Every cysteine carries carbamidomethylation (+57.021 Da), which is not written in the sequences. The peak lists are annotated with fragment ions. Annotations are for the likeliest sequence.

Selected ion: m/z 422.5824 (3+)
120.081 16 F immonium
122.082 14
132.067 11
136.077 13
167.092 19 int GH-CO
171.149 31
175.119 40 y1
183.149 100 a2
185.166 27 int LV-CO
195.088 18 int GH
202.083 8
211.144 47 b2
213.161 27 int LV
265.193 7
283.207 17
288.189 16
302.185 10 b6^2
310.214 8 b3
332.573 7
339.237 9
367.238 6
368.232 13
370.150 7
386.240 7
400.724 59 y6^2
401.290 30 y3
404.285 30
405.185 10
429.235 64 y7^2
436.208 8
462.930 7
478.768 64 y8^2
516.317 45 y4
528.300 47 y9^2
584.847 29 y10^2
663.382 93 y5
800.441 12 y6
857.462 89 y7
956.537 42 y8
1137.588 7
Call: PLVVGHFDLIR
Certainty: 0.99
Modified residues: none
Theoretical neutral mass: 1264.7292 Da
Mass error: -3.0 ppm
Share of listed intensity explained: 80%
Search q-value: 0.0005
Organism: Aspergillus oryzae
Residues the ladder does not order: none

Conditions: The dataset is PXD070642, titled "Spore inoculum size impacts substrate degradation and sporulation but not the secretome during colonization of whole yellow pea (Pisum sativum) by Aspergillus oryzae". Species listed for the study: Lathyrus oleraceus and Aspergillus oryzae RIB40. Sample details: material: aqueous extract of colonized pea; time: 7 days; medium: whole yellow pea (solid-state fermentation). Proteolysis was carried out with trypsin. What were the spectra measured on? Orbitrap Exploris 480.